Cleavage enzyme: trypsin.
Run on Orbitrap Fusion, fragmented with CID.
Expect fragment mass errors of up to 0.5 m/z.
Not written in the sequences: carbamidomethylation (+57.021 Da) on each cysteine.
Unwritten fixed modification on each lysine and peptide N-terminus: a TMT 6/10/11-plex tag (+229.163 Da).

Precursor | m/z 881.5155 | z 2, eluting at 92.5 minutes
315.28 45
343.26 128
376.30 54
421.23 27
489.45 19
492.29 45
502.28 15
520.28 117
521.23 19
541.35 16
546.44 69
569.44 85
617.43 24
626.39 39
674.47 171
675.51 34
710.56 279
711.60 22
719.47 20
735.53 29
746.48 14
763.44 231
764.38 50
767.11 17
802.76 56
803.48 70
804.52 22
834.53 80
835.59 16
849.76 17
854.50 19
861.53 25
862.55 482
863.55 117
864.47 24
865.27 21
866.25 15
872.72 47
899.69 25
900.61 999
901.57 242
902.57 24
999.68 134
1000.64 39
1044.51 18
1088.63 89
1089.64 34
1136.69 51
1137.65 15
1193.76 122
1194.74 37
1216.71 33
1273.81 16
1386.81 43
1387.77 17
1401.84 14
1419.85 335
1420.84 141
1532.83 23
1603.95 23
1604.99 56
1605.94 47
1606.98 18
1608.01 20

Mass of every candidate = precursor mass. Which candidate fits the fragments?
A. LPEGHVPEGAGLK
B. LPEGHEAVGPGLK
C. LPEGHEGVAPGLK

Best fit: A
b and y ion matches: 21 for A, 15 for B and 15 for C.

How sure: 99%
Annotated peaks: 315.28: a1; 343.26: b1; 376.30: y1; 489.45: y2; 541.35: a3; 546.44: y3; 569.44: b3; 617.43: y4; 626.39: b4; 674.47: y5; 675.51: y5 iso1; 710.56: y12^2+; 735.53: a5; 763.44: b5; 764.38: b5 iso1; 803.48: y6; 804.52: y6 iso1; 834.53: a6; 862.55: b6; 863.55: b6 iso1; 872.72: parent-H2O^2+; 900.61: y7; 901.57: y7 iso1; 999.68: y8; 1000.64: y8 iso1; 1088.63: b8; 1089.64: b8 iso1; 1136.69: y9; 1137.65: y9 iso1; 1193.76: y10; 1194.74: y10 iso1; 1216.71: b10; 1273.81: b11; 1386.81: b12; 1387.77: b12 iso1; 1401.84: y12-H2O; 1419.85: y12; 1420.84: y12 iso1